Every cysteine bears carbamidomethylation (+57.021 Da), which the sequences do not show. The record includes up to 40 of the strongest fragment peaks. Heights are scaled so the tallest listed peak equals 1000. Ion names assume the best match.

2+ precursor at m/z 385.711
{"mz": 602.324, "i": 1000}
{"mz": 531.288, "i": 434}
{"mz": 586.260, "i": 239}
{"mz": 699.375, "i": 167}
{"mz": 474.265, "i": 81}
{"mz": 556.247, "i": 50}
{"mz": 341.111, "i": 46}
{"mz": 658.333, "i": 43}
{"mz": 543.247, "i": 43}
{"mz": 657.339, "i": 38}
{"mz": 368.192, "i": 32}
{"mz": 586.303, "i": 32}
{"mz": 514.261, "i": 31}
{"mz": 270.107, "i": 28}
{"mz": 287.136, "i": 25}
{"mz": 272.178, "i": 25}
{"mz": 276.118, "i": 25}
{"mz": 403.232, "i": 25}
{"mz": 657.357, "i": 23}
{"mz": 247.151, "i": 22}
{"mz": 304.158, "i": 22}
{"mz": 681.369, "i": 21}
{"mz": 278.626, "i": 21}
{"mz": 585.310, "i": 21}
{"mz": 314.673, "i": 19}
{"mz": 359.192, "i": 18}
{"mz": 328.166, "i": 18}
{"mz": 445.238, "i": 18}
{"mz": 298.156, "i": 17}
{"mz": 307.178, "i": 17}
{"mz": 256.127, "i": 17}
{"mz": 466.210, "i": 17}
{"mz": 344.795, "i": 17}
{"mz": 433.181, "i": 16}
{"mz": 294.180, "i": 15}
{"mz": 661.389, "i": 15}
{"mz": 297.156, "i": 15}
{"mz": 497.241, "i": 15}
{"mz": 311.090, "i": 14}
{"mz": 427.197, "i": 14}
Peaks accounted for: 304.16 is y2 +ER; 403.23 is y3 +V; 474.27 is y4 +A; 531.29 is y5 +G; 602.32 is y6 +A; 699.38 is y7 +P; 297.16 is b4; 368.19 is b5 +A; 287.14 is y2-NH3; 514.26 is y5-NH3; 681.37 is y7-H2O
Suggested sequence: APAGAVER
P(correct): 98%
Modified residues: none
Molecular formula: C32H55N11O11
Explained intensity: 67%
Bond coverage: 6 of 7
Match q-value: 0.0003
From protein: 16S rRNA m(2)G 1207 methyltransferase RsmC (CCNA_01914, A0A0H3C929)
Location: 51-58
Species: Caulobacter vibrioides
Observed mass: 769.407 Da

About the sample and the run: Sample source (organism): Caulobacter vibrioides NA1000. Sample conditions: strain: NA1000; material: whole cells. Digestion was done with trypsin. Instrument of acquisition: timsTOF Pro.